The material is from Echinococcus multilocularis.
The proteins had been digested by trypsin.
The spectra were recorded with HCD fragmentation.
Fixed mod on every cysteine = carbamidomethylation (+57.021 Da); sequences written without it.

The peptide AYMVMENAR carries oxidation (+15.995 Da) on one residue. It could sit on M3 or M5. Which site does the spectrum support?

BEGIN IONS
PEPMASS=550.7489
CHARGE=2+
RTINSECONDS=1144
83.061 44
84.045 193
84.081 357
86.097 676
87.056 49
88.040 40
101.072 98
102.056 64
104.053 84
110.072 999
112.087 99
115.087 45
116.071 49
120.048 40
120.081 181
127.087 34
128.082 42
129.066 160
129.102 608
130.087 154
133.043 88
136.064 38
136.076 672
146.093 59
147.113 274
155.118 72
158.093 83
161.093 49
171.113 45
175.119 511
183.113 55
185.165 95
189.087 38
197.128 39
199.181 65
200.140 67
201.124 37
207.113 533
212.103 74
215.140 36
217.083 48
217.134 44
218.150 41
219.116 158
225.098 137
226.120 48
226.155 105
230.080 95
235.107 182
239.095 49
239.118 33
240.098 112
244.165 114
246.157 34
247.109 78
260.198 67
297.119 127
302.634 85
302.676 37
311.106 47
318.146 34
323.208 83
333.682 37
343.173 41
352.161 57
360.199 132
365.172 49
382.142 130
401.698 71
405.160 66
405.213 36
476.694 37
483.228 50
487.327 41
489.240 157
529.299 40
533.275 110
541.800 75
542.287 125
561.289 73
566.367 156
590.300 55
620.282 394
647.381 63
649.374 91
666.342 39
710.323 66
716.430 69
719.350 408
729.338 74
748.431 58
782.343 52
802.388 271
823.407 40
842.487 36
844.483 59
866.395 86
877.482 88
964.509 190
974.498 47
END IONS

The site turns out to be M3: AYM(+15.99)VMENAR. Evidence: b3+ at 382.142, y5+ at 620.282 and y6+ at 719.350. Fits M3. Does not fit M5.

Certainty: 99%
Annotation: {"immonium E-H2O": 84.045, "immonium N": 87.056, "immonium E": 102.056, "immonium M": 104.053, "immonium R-NH3": 112.087, "immonium Y": 136.076, "y1-NH3+": 158.093, "y1+": 175.119, "a2+": 207.113, "b2+": 235.107, "y2+": 246.157, "b3-CH4SO+": 318.146, "y3-NH3+": 343.173, "y3+": 360.199, "b3+": 382.142, "y4+": 489.240, "y5+": 620.282, "y6+": 719.350, "y7-CH4SO+": 802.388, "y7+": 866.395}